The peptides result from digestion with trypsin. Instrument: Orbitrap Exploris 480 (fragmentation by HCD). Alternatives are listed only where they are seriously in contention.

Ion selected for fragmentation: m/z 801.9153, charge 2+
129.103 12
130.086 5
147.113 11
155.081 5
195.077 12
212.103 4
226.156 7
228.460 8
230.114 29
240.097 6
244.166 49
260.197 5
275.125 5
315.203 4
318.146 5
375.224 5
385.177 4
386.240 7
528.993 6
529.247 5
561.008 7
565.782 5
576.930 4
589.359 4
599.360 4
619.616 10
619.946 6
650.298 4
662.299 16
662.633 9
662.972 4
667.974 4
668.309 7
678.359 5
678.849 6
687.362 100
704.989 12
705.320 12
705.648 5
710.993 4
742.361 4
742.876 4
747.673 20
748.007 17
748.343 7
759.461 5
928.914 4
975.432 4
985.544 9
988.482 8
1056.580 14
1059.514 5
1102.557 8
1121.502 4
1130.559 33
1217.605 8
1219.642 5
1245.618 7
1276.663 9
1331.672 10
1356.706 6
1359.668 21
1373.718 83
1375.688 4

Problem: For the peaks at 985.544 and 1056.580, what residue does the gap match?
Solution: The gap equals 71.036 and corresponds to alanine (A), which has a residue mass of 71.037.

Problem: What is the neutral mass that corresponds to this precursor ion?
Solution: 1601.816 Da, where the mass equals 2 times (m/z − 1.00728).

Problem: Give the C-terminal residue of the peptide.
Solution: Lysine, K.

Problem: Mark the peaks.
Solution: y1-H2O = 129.103, y1-NH3 = 130.086, y1 = 147.113, int. PG = 155.081, b2-H2O = 212.103, y2-H2O = 226.156, b2 = 230.114, y2 = 244.166, y3 = 315.203, int. PGY = 318.146, y4 = 386.240, y13-H2O 2+ = 678.359, y13-NH3 2+ = 678.849, y13 2+ = 687.362, y14-NH3 2+ = 742.876, y9 = 985.544, y10 = 1056.580, b10 = 1102.557, y11 = 1219.642, y12 = 1276.663, a13 = 1331.672, b13 = 1359.668, y13 = 1373.718

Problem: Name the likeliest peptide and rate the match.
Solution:
1. TQPGYANTLRDAAPK: 99%

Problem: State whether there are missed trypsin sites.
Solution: Count: 1. Location: after R10.